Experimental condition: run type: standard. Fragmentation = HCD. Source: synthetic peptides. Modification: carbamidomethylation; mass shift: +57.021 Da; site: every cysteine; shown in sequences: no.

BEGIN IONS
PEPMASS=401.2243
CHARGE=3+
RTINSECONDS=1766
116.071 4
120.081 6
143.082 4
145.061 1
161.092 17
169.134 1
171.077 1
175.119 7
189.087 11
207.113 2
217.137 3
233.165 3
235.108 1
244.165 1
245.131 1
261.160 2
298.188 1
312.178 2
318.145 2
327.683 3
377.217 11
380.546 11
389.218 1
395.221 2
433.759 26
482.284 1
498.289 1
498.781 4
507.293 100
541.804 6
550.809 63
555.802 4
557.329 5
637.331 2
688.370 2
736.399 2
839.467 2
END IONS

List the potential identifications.
- TSFIVWRHR, 99%

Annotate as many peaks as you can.
507.29 = y7²⁺, 550.81 = y8²⁺, 433.76 = y6²⁺, 161.09 = a2, 377.22 = y5²⁺, 189.09 = b2, 175.12 = y1, 541.80 = y8-H2O²⁺, 120.08 = imm(F), 498.78 = y7-NH3²⁺, 233.17 = internal FI-CO, 327.68 = y4²⁺, 395.22 = precursor-H2O³⁺, 318.15 = b3-H2O, 312.18 = y2, 637.33 = y4-NH3, 207.11 = internal SF-CO, 736.40 = y5-NH3, 261.16 = internal FI, 171.08 = b2-H2O, 235.11 = internal SF

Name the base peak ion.
The ion at m/z 507.293 is y7²⁺, corresponding to the last 7 residues (FIVWRHR), charge 2+.

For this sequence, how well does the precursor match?
The theoretical value, m/z 401.2245, yields a relative error of -0.4 ppm.

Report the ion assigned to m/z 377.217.
The peak at m/z 377.217 comes from y5²⁺, that is, the last 5 residues (VWRHR), charge 2+.